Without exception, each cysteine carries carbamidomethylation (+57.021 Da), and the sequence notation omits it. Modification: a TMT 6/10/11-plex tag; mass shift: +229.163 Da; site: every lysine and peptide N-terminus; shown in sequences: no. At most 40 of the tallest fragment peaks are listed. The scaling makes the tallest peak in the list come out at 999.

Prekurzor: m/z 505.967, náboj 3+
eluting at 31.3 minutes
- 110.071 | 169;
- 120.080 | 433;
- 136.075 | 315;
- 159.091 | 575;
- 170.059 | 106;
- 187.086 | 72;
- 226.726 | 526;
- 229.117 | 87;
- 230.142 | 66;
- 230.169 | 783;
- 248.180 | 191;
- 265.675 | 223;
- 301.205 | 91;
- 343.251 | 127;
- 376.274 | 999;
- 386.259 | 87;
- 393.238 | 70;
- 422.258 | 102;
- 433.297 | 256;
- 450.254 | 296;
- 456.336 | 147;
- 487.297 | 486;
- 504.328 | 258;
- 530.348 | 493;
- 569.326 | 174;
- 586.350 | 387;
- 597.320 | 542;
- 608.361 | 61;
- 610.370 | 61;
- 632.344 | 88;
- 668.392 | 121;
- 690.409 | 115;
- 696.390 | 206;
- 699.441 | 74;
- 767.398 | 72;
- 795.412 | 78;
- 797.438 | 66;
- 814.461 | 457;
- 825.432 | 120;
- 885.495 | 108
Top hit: AWVLDATPGK (confidence 99%)
Modified residues: only the fixed ones; Chemical formula: C65[13C]8H116N14[15N]2O18; Calculated monoisotopic mass: 1514.8863 Da; Precursor neutral mass: 1514.879 Da
Peak labels:
y1+: 376.274
cleaved tag: 230.169
immonium W: 159.091
y3+: 530.348
b2+: 487.297
b5+: 814.461
b3+: 586.350
y2+: 433.297
y3++: 265.675
b6+: 885.495
b1+: 301.205
LD internal: 229.117
b4+: 699.441
y9++: 608.361

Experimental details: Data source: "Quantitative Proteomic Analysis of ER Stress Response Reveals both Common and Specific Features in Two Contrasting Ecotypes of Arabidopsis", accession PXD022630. This one is from Arabidopsis thaliana. Recorded for this sample: material: whole seedlings. Proteolysis: trypsin. Measured on Q Exactive (HCD).